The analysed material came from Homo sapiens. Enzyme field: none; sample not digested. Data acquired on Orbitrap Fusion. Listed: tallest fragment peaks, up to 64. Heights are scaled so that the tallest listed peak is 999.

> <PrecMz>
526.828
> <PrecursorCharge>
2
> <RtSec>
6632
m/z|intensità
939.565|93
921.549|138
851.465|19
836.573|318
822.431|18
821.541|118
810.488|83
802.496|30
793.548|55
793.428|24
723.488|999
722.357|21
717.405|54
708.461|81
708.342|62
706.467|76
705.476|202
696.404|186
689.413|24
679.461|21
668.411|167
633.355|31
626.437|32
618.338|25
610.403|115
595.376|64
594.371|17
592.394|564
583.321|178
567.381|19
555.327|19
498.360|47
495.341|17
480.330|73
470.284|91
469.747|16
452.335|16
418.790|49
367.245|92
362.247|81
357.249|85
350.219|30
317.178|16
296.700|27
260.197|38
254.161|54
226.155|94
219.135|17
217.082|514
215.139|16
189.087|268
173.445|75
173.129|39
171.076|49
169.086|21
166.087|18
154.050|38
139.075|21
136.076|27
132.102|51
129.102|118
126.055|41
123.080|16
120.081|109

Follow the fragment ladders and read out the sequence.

The precursor is at m/z 526.828, its charge is 2+, and its neutral mass is 1051.641 Da.

Here is the y series, read from the C-terminus and starting from water plus a proton (19.018):
y1 132.102: +113.084 = L/I
y2 260.197: +128.095 = K
y3 357.249: +97.052 = P
y5 626.437: +269.188 = maybe L/I + R; order not shown
y6 723.488: +97.051 = P
y7 836.573: +113.085 = L/I
Taking the last y ion from MH+ leaves 216.08 = maybe C + L/I, or D + T, or E + S; order not shown

b-ion series, N-terminus onward, starting at 1.007 (a proton):
b2 217.082: +216.075 = maybe C + L/I, or D + T, or E + S; order not shown
b ion 583.321: +366.239 = a stretch of undetermined residues
b ion 696.404: +113.083 = L/I
b ion 921.549: +225.145 = maybe K + P; order not shown
Spacing between the final b ion and MH+ minus water: 113.09 = L/I

b 583.321 plus y 626.437 differs from the neutral mass plus two protons by 156.10 = R

These steps get as far as [216.075]LPRLPKL, leaving the gaps open. Leu and Ile weigh the same, so both are written L.

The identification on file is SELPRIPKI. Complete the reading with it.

SE weighs 216.075, for the gap of 216.075.
Its calculated mass is 1051.639 Da, and the precursor gives 1051.641.

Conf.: confident, 99%
Fragment matches: y1 = 132.102, a2 = 189.087, b2 = 217.082, PK internal = 226.155, PR internal = 254.161, y2 = 260.197, y3 = 357.249, y6^2+ = 362.247, LPR internal = 367.245, y7^2+ = 418.790, LPRI internal = 480.330, RIPK internal = 495.341, a5 = 555.327, b5 = 583.321, PRIPK internal = 592.394, y5 = 626.437, a6 = 668.411, b6 = 696.404, y6-NH3 = 706.467, y6 = 723.488, y7 = 836.573, b8 = 921.549